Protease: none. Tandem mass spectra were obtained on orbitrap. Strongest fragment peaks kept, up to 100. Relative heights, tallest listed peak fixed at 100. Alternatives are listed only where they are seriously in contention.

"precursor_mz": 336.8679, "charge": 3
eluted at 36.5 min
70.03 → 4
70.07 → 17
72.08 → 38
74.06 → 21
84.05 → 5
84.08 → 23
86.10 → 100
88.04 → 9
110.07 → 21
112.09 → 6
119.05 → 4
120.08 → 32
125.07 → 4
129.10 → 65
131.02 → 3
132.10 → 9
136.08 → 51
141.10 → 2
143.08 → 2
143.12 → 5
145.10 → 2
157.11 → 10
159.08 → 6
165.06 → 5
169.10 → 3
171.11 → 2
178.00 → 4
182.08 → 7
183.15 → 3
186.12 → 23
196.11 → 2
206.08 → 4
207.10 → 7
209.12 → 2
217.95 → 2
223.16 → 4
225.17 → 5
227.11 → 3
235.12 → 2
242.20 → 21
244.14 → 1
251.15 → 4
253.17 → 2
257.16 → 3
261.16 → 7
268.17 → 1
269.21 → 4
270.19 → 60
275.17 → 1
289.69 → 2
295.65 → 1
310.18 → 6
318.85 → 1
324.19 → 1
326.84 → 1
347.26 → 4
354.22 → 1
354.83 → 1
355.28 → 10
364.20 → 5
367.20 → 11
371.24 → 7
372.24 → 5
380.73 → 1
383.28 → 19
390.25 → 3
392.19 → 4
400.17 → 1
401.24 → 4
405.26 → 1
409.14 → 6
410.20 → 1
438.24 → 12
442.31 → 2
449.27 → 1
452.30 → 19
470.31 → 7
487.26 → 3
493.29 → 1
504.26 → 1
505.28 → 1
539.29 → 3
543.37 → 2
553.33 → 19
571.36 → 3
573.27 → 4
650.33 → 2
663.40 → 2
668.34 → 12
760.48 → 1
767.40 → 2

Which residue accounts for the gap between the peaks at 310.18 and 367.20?
The residue mass of glycine (G) is 57.02, which matches the gap of 57.02.

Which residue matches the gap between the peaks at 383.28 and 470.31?
The spacing comes out at 87.03. That corresponds to serine (S), residue mass 87.03.

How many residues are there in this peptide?
9 residues long.

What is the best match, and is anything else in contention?
RILSTAGKY (prob. 99%)

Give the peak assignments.
74.06 Imm-T
84.08 Imm-K-NH3
86.10 Imm-L/I
112.09 Imm-R-NH3
136.08 Imm-Y
182.08 y1
186.12 int(GK)
242.20 a2
253.17 b2-NH3
257.16 int(AGK)
270.19 b2
310.18 y2
355.28 a3
367.20 y3
383.28 b3
405.26 b8-H2O^2+
438.24 y4
442.31 a4
452.30 b4-H2O
470.31 b4
539.29 y5
571.36 b5

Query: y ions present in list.
y1, y2, y3, y4 and y5.